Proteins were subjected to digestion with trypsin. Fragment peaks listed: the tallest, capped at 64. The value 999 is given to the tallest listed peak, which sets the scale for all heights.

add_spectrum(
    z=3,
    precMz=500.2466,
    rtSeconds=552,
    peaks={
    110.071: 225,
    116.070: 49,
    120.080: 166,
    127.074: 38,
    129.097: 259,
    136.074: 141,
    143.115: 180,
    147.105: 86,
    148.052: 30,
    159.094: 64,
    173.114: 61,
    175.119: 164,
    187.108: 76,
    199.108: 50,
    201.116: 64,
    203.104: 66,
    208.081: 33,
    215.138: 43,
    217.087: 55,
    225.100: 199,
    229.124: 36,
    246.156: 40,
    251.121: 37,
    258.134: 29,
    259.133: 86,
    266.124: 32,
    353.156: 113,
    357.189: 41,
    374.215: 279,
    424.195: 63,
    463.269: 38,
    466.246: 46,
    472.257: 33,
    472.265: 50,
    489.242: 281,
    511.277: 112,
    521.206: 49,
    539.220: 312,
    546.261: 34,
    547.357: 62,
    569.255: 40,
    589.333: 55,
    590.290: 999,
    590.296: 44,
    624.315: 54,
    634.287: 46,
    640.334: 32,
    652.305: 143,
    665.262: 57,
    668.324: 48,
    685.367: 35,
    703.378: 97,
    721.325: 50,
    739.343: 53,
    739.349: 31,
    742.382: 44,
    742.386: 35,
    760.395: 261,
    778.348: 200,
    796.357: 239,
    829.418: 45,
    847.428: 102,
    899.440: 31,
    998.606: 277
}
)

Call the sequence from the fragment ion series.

The precursor is at m/z 500.2466, its charge is 3+, and its neutral mass is 1497.718 Da.

Take water plus a proton (19.018) as the start and read the y series from the C-terminus:
y1 175.119: +156.101 = R
y2 246.156: +71.037 = A
y3 374.215: +128.059 = Q
y4 489.242: +115.027 = D
y5 590.290: +101.048 = T
y6 703.378: +113.088 = L/I
y7 760.395: +57.017 = G
y8 847.428: +87.033 = S
Remainder from the last y ion to MH+: 651.30 = a gap (residues unknown)

For the b series, read from the N-terminus and start from a proton (1.007):
b2 225.100: +224.093 = tentatively H + S, order unknown
b3 353.156: +128.056 = Q
b4 424.195: +71.039 = A
b5 539.220: +115.025 = D
b6 652.305: +113.085 = L/I
b7 739.343: +87.038 = S
b8 796.357: +57.014 = G

Reading, N- to C-terminus: {224.093}QADLSGLTDQAR (unresolved stretches are given as masses). L = Leu or Ile.

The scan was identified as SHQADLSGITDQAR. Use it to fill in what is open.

SH accounts for the 224.093 gap (calc. 224.091).
The peptide's calculated mass is 1497.717 Da.

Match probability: 0.99
Peak assignments:
m/z 175.119: y1+ +R
m/z 246.156: y2+ +A
m/z 374.215: y3+ +Q
m/z 489.242: y4+ +D
m/z 590.290: y5+ +T
m/z 703.378: y6+ +I
m/z 760.395: y7+ +G
m/z 847.428: y8+ +S
m/z 225.100: b2+ +SH
m/z 353.156: b3+ +Q
m/z 424.195: b4+ +A
m/z 539.220: b5+ +D
m/z 652.305: b6+ +L
m/z 739.343: b7+ +S
m/z 796.357: b8+ +G
m/z 357.189: y3-NH3+
m/z 685.367: y6-H2O+
m/z 742.386: y7-H2O+
m/z 829.418: y8-H2O+
m/z 521.206: b5-H2O+
m/z 721.325: b7-H2O+
m/z 778.348: b8-H2O+
m/z 624.315: a6+
m/z 215.138: int. IT
m/z 266.124: int. HQ
m/z 110.071: Imm-H